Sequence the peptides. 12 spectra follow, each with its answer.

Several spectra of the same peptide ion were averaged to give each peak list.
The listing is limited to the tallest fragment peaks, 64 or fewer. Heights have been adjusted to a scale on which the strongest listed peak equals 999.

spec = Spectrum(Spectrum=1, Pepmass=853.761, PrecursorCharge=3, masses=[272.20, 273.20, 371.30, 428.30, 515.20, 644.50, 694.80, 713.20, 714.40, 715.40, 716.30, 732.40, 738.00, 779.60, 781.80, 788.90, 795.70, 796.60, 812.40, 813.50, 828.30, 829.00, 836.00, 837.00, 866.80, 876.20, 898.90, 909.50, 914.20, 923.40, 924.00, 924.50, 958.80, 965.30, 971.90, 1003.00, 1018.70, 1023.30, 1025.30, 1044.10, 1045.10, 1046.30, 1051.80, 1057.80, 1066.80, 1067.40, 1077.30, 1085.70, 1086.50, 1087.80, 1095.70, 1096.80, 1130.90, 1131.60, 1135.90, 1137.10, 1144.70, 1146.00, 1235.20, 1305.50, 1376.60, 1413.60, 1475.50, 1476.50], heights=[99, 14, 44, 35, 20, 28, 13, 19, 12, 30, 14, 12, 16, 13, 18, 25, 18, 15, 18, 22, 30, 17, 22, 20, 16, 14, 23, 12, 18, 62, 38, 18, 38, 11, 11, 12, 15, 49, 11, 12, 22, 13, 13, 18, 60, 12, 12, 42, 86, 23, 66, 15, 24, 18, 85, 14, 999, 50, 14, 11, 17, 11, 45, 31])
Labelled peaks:
* 1144.70 = b23(2+)
* 272.20 = y2
* 1086.50 = b22-18(2+) or b22-17(2+)
* 1135.90 = b23-18(2+)
* 1066.80 = b21(2+)
* 1023.30 = b20(2+)
* 371.30 = y3
* 924.00 = y18(2+)
* 428.30 = y4
* 715.40 = y7
* 1130.90 = y22(2+)
* 515.20 = y5
* 716.30 = y7 13C
Peptide: AIDTAQIYDNEAAVGQAIAESGVPR
Est. probability: 99%
Mods: none
Backbone bonds with an ion: 7 of 24
Source protein: Methylglyoxal reductase DkgB (dkgB, P30863)
Residues whose order the peaks leave open: A1-D3, T4-I7, Y8-I18, A19-E20, P24-R25

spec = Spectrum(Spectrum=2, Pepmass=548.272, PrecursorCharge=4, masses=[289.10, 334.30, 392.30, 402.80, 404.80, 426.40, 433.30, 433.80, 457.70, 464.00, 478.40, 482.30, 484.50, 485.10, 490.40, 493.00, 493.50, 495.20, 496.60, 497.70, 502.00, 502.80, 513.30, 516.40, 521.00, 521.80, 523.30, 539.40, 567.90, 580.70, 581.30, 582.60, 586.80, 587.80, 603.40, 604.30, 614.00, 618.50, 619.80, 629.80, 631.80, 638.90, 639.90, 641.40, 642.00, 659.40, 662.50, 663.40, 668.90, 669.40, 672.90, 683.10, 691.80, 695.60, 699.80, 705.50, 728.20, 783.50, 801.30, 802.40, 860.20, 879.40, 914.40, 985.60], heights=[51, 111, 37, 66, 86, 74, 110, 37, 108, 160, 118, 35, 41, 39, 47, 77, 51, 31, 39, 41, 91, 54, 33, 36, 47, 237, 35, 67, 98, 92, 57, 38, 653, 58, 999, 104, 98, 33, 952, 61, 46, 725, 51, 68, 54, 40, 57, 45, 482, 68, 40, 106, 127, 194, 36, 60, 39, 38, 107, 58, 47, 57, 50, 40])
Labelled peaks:
* 603.40 = y11(2+)
* 619.80 = y18(3+)
* 638.90 = y12(2+)
* 586.80 = y17(3+)
* 668.90 = y19(3+)
* 521.80 = y10(2+)
* 695.60 = y13(2+)
* 464.00 = y13(3+)
* 691.80 = b13(2+)
* 478.40 = y9(2+)
* 334.30 = b3
* 433.30 = b4
* 801.30 = b8
* 683.10 = b13-18(2+)
* 567.90 = y16(3+)
* 502.00 = y14(3+)
* 404.80 = y8(2+)
* 879.40 = y17(2+)
* 914.40 = b9
* 985.60 = b10
Peptide: DAFVGPTLIAYSM[+15.9949]EHPGAAAR
Est. probability: 99%
Mods: oxidation on M13
Backbone bonds with an ion: 11 of 20
Source protein: Large ribosomal subunit protein uL10 (rplJ, P0A7J3)
Residues whose order the peaks leave open: D1-A2, P6-T7, E14-R21

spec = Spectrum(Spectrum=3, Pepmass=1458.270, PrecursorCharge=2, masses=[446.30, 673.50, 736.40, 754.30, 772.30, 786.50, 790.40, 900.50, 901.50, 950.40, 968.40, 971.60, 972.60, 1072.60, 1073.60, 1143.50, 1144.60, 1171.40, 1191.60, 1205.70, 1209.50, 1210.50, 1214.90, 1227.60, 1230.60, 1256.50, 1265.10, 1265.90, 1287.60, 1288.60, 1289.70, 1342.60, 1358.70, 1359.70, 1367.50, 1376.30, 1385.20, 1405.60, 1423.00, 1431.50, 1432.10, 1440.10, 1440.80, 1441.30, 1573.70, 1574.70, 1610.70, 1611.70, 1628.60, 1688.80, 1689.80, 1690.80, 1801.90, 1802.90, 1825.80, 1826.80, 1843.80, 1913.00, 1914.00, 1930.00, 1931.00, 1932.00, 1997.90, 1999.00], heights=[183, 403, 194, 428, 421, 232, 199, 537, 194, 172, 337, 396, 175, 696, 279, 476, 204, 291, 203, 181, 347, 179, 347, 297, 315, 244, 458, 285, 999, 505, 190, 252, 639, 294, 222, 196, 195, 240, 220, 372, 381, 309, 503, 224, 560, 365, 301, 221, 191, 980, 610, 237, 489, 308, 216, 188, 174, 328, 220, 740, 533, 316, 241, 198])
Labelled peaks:
* 1287.60 = y14
* 1688.80 = y18
* 1930.00 = y20
* 1072.60 = y11
* 1358.70 = y15
* 1689.80 = y18 13C
* 1573.70 = y17
* 900.50 = y9
* 1931.00 = y20 13C
* 1288.60 = y14 13C
* 1801.90 = y19
* 1143.50 = y12
* 1265.10 = y27(2+)
* 772.30 = b9-18
* 673.50 = y7
* 971.60 = y10
* 1574.70 = y17 13C
* 1209.50 = b13-18
* 1214.90 = y26(2+)
* 968.40 = b11-18
* 1230.60 = y13
* 1802.90 = y19 13C
* 1610.70 = b17-18
* 1227.60 = b13
* 1359.70 = y15 13C
* 1171.40 = y25(2+)
* 1073.60 = y11 13C
* 1342.60 = b14
* 1997.90 = b22-18
* 786.50 = y8
* 1423.00 = y30(2+)
* 1825.80 = b20-18
* 1144.60 = y12 13C
* 790.40 = b9
* 1999.00 = b22-18 13C
* 901.50 = y9 13C
* 446.30 = y4
* 1205.70 = y26-18(2+)
* 972.60 = y10 13C
* 1843.80 = b20
Peptide: ATTITSGGTPVQIDNTAGSATANLGAVSLVK
Est. probability: 99%
Mods: none
Backbone bonds with an ion: 19 of 30
Source protein: Flagellin (fliC, P04949)
Residues whose order the peaks leave open: T2-I4, G7-T9, P10-V11, N15-T16, G25-V27, S28-K31

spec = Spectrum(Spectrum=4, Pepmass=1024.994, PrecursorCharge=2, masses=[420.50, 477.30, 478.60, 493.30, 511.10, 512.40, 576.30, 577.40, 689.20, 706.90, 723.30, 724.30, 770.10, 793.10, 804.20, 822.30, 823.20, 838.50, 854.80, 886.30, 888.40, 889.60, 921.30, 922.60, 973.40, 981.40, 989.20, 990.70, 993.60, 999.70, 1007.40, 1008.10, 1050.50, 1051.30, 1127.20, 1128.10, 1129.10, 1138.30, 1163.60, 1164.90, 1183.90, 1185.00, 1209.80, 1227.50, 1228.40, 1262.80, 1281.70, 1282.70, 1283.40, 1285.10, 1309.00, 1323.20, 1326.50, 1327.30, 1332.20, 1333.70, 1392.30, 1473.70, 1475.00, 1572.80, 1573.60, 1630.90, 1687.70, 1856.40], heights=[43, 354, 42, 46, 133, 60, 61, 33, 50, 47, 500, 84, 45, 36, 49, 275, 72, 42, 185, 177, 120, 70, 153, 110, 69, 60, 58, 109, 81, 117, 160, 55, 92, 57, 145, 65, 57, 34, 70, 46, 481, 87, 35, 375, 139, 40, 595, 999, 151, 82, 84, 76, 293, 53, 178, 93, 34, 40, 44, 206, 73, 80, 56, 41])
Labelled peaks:
* 723.30 = y7
* 1227.50 = b12
* 477.30 = y5
* 1326.50 = b13
* 822.30 = y8
* 1572.80 = b15
* 886.30 = b9
* 921.30 = y9
* 1228.40 = b12 13C
* 1050.50 = y10
* 724.30 = y7 13C
* 823.20 = y8 13C
* 1163.60 = y11
* 576.30 = y6
* 981.40 = b10-18
* 1051.30 = y10 13C
* 1327.30 = b13 13C
* 804.20 = y8-18
* 1473.70 = b14
* 1262.80 = y12
Peptide: DAGVEADEVLEVVM[+15.9949]VGGSTR
Est. probability: 90%
Mods: oxidation on M14
Backbone bonds with an ion: 8 of 19
Source protein: Chaperone protein HscA (hscA, P0A6Z1)
Residues whose order the peaks leave open: D1-E8, G16-R20

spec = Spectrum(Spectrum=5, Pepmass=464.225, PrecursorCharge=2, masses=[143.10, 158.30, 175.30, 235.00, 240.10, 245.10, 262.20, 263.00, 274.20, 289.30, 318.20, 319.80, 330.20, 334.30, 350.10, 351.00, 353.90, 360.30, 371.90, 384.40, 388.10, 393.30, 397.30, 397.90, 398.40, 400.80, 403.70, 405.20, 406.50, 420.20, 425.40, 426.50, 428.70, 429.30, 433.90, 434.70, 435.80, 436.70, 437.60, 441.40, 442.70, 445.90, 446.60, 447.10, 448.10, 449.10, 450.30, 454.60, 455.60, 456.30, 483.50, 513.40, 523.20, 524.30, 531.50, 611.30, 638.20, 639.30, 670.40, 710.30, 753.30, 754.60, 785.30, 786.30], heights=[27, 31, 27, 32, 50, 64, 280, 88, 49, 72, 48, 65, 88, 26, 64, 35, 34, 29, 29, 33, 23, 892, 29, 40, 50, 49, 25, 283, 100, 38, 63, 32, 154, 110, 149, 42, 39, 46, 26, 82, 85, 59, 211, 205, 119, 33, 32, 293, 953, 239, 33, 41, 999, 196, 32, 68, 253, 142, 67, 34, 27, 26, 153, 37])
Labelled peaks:
* 523.20 = y4
* 455.60 = precursor-18(2+)
* 393.30 = y6(2+)
* 405.20 = b4
* 262.20 = a3 or y4(2+)
* 638.20 = y5
* 524.30 = y4 13C
* 428.70 = y7(2+)
* 785.30 = y6
* 639.30 = b6
* 611.30 = a6
* 786.30 = y6 13C
* 143.10 = b2
* 753.30 = b7
Peptide: AAFDPHNR
Est. probability: 99%
Mods: none
Backbone bonds with an ion: 6 of 7
Source protein: D-2-hydroxyglutarate dehydrogenase (ydiJ, P77748)
Residues whose order the peaks leave open: P5-H6

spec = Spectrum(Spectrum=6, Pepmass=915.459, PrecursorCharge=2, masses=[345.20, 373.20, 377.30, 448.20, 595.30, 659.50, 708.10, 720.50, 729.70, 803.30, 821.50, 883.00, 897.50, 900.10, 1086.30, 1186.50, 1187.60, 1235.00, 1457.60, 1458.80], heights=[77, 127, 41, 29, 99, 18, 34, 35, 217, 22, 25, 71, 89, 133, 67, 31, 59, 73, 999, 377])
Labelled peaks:
* 1457.60 = y13
* 729.70 = y13(2+)
* 373.20 = b4
* 595.30 = y5
* 345.20 = a4
* 377.30 = y3
* 720.50 = y13-18(2+)
* 1186.50 = y10
* 448.20 = y4
Peptide: AMGIPSSMFTVIFAMAR
Est. probability: 90%
Mods: none
Backbone bonds with an ion: 5 of 16
Source protein: Citrate synthase (gltA, P0ABH7)
Residues whose order the peaks leave open: A1-I4, P5-S7, M8-I12, M15-R17

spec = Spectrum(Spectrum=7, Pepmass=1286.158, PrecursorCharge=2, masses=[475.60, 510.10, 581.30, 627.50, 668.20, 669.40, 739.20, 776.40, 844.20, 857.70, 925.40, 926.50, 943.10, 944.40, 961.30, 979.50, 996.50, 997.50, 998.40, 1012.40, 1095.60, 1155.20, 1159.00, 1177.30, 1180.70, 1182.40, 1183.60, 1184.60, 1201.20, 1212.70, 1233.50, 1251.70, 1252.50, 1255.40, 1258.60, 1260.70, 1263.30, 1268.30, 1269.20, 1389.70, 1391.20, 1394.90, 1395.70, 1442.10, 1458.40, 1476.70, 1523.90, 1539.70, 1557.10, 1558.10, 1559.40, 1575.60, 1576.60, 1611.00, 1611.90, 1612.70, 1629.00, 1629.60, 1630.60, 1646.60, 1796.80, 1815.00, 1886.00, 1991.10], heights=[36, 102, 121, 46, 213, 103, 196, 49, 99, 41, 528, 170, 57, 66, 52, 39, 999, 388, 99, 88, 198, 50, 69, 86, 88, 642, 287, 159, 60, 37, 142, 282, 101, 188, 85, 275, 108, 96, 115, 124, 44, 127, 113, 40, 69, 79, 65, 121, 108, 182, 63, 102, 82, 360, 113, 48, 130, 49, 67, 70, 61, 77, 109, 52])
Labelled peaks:
* 996.50 = y9
* 1182.40 = y11
* 925.40 = y8
* 997.50 = y9 13C
* 1611.00 = y15
* 1183.60 = y11 13C
* 668.20 = y6
* 1095.60 = y10
* 739.20 = y7
* 926.50 = y8 13C
* 1629.00 = b17-18
* 1394.90 = y13
* 1389.70 = b14
* 581.30 = y5
* 1611.90 = y15 13C
* 1886.00 = b19-18
* 510.10 = y4
* 1575.60 = b16
* 1177.30 = y23(2+)
* 1576.60 = b16 13C
* 1476.70 = b15
* 1815.00 = b18-18
* 1646.60 = b17
* 944.40 = b10-17
* 1523.90 = y14
* 1796.80 = y17
* 961.30 = b10
* 1991.10 = b20
* 979.50 = y9-17
* 1212.70 = y24(2+)
Peptide: FAIADSGLSVSELVSVAWASASTFR
Est. probability: 99%
Mods: none
Backbone bonds with an ion: 14 of 24
Source protein: Catalase-peroxidase (katG, P13029)
Residues whose order the peaks leave open: I3-L8, S9-V10, L13-V14, S22-R25

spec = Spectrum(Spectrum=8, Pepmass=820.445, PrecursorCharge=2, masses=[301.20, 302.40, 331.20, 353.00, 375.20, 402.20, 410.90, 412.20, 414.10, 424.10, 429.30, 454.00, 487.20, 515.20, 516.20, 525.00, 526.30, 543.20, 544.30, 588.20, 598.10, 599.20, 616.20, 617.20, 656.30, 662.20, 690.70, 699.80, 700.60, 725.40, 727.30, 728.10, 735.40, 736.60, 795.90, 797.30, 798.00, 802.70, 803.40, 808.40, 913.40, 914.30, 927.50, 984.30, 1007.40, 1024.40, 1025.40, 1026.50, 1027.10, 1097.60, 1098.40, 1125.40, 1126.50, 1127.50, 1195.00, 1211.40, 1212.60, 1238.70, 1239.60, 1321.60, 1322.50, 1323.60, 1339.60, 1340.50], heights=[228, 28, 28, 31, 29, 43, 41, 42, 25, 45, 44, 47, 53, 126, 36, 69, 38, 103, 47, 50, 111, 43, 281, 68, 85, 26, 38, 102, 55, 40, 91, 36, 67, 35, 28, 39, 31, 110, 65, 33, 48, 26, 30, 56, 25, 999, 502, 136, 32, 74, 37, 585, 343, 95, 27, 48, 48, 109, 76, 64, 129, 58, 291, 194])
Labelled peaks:
* 1024.40 = y10
* 1125.40 = y11
* 1025.40 = y10 13C
* 1126.50 = y11 13C
* 1339.60 = b13
* 616.20 = b6
* 301.20 = y3
* 1340.50 = b13 13C
* 1322.50 = b13-17
* 515.20 = b5
* 598.10 = b6-18
* 1238.70 = y12
* 543.20 = y5
* 699.80 = y13(2+)
* 727.30 = y7
* 656.30 = y6
* 1239.60 = y12 13C
* 1097.60 = b11
* 617.20 = b6 13C
* 735.40 = y14(2+)
* 1321.60 = b13-18
* 1323.60 = b13-17 13C
* 984.30 = b10
* 487.20 = a5
* 588.20 = a6
* 913.40 = b9
* 544.30 = y5 13C
* 429.30 = y4
* 402.20 = b4
* 412.20 = y4-17
* 797.30 = y8-17
* 1098.40 = b11 13C
* 516.20 = b5 13C
* 808.40 = b8-18
* 927.50 = y9
* 914.30 = b9 13C
* 1007.40 = y10-17
Peptide: GLAC[+57.0215]ITPISALNQPGK
Est. probability: 99%
Mods: carbamidomethylation on C4
Backbone bonds with an ion: 11 of 15
Source protein: Succinate dehydrogenase iron-sulfur subunit (sdhB, P07014)
Residues whose order the peaks leave open: G1-L2, I8-S9, P14-K16

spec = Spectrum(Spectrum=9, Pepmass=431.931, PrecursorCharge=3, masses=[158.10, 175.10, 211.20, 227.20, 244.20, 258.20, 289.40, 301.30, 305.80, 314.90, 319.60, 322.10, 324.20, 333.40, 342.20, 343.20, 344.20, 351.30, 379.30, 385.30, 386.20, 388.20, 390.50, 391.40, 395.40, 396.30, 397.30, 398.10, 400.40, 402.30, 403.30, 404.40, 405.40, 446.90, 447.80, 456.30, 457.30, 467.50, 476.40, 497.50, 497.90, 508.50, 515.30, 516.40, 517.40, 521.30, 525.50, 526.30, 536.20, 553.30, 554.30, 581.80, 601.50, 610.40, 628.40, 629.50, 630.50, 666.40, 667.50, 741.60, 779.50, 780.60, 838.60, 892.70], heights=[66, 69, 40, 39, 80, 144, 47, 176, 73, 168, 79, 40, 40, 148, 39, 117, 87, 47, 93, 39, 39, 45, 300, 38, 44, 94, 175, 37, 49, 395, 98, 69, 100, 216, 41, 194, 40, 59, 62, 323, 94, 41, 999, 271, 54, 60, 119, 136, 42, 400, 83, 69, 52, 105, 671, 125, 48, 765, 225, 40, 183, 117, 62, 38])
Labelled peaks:
* 515.30 = y5
* 666.40 = b6
* 628.40 = y6
* 553.30 = b5
* 402.30 = y4
* 497.50 = b9(2+)
* 390.50 = b7(2+)
* 516.40 = y5 13C
* 667.50 = b6 13C
* 446.90 = b8(2+)
* 456.30 = b4
* 779.50 = b7
* 301.30 = y3
* 314.90 = y6(2+)
* 258.20 = y5(2+)
* 526.30 = b10(2+) or y10(2+)
* 629.50 = y6 13C
* 780.60 = b7 13C
* 343.20 = b3
* 610.40 = y6-18
* 403.30 = y4 13C
* 554.30 = b5 13C
* 244.20 = y2
* 476.40 = y9(2+)
* 838.60 = y8
* 457.30 = b4 13C
* 741.60 = y7
* 892.70 = b8
Peptide: DQVLPLILTGPK
Est. probability: 99%
Mods: none
Backbone bonds with an ion: 8 of 11
Source protein: Pyrimidine/purine nucleotide 5'-monophosphate nucleosidase (ppnN, P0ADR8)
Residues whose order the peaks leave open: D1-V3, P11-K12

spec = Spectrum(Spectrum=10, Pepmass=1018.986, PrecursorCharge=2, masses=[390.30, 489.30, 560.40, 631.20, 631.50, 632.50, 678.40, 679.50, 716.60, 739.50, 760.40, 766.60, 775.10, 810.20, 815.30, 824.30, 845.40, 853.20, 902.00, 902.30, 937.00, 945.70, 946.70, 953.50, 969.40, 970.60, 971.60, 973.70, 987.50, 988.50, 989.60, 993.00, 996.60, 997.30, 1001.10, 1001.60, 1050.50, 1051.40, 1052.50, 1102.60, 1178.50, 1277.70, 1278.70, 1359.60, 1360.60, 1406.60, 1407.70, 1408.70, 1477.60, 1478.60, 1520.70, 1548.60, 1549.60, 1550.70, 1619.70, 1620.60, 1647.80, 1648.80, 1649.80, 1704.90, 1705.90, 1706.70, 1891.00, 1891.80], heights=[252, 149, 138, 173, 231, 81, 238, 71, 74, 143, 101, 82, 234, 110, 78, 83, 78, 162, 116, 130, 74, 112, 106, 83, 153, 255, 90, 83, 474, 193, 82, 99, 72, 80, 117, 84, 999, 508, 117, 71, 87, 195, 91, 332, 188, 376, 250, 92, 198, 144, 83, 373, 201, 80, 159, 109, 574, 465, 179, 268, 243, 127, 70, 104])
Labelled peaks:
* 1050.50 = b8
* 1647.80 = b14
* 1051.40 = b8 13C
* 987.50 = y9
* 1648.80 = b14 13C
* 1406.60 = b11
* 1548.60 = b13
* 1359.60 = y12
* 1704.90 = b15
* 970.60 = y9-17
* 390.30 = y3
* 1407.70 = b11 13C
* 1705.90 = b15 13C
* 678.40 = b5
* 775.10 = b13(2+) or b6
* 631.50 = y6
* 1549.60 = b13 13C
* 1477.60 = b12
* 1277.70 = b10
* 988.50 = y9 13C
* 1360.60 = y12 13C
* 853.20 = b15(2+)
* 489.30 = y4
* 1478.60 = b12 13C
* 739.50 = b12(2+)
* 560.40 = y5
* 902.30 = y15(2+)
* 945.70 = y16(2+)
* 760.40 = y7
* 1278.70 = b10 13C
* 971.60 = y9-17 13C
* 1178.50 = b9
* 1520.70 = a13
* 632.50 = y6 13C
* 815.30 = b14-18(2+)
* 679.50 = b5 13C
* 1102.60 = y10
* 1891.00 = b16
Peptide: FSTWRPC[+57.0215]DQVEAAVGWK
Est. probability: 99%
Mods: carbamidomethylation on C7
Backbone bonds with an ion: 13 of 16
Source protein: Transketolase 2 (tktB, P33570)
Residues whose order the peaks leave open: T3-R5, P6-C7

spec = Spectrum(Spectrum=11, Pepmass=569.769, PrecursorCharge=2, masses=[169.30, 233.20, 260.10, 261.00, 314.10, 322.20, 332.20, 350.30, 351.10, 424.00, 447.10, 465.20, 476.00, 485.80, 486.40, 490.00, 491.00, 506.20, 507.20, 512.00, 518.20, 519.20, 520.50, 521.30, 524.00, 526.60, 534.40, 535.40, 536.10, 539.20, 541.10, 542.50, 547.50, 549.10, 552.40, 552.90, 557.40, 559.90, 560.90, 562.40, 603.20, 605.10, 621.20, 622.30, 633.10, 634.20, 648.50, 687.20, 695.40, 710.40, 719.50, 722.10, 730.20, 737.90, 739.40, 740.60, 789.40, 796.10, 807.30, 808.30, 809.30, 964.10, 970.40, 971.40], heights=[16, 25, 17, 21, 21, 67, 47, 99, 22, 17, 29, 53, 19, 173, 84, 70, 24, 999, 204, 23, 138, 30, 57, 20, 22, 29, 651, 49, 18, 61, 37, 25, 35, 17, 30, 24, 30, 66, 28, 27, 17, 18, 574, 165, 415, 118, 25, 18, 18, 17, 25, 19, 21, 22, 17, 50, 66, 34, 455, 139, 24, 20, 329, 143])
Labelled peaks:
* 506.20 = y4
* 534.40 = y8(2+)
* 621.20 = y5
* 807.30 = y6
* 633.10 = b5
* 970.40 = y7
* 507.20 = y4 13C
* 485.80 = y7(2+)
* 622.30 = y5 13C
* 971.40 = y7 13C
* 808.30 = y6 13C
* 518.20 = b4
* 634.20 = b5 13C
* 789.40 = y6-18
* 332.20 = b3
* 519.20 = b4 13C
* 314.10 = b3-18
* 730.20 = b6
* 603.20 = y5-18
Peptide: APYWDPYAR
Est. probability: 99%
Mods: none
Backbone bonds with an ion: 6 of 8
Source protein: Glycerol kinase (glpK, P0A6F3)
Residues whose order the peaks leave open: Y7-R9

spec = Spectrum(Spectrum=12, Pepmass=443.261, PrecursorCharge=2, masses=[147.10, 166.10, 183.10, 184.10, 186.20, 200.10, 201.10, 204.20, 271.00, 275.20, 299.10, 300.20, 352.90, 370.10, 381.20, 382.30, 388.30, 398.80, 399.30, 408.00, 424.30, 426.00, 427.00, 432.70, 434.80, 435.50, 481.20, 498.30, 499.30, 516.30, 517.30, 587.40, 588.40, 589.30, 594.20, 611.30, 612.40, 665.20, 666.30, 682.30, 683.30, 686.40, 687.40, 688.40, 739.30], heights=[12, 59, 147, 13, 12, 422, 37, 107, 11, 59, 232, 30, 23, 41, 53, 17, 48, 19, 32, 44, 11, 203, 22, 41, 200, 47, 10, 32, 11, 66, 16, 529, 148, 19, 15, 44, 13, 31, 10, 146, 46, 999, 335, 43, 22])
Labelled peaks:
* 686.40 = y7
* 587.40 = y6
* 200.10 = b2
* 687.40 = y7 13C
* 299.10 = b3
* 588.40 = y6 13C
* 183.10 = b2-17
* 682.30 = b7
* 204.20 = y2
* 516.30 = y5
* 275.20 = y3
* 388.30 = y4
* 683.30 = b7 13C
* 611.30 = b6
* 370.10 = b4
* 498.30 = b5
* 665.20 = b7-17
* 739.30 = b8
* 517.30 = y5 13C
* 612.40 = b6 13C
* 666.30 = b7-17 13C
Peptide: AQVAQIAGK
Est. probability: 99%
Mods: none
Backbone bonds with an ion: 7 of 8
Source protein: Osmotically-inducible putative lipoprotein OsmE (osmE, P0ADB1)
Residues whose order the peaks leave open: A1-Q2

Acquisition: Origin (species): Escherichia coli. Ions fragmented via CID. Low-resolution MS/MS; allow 0.5 m/z on fragment masses.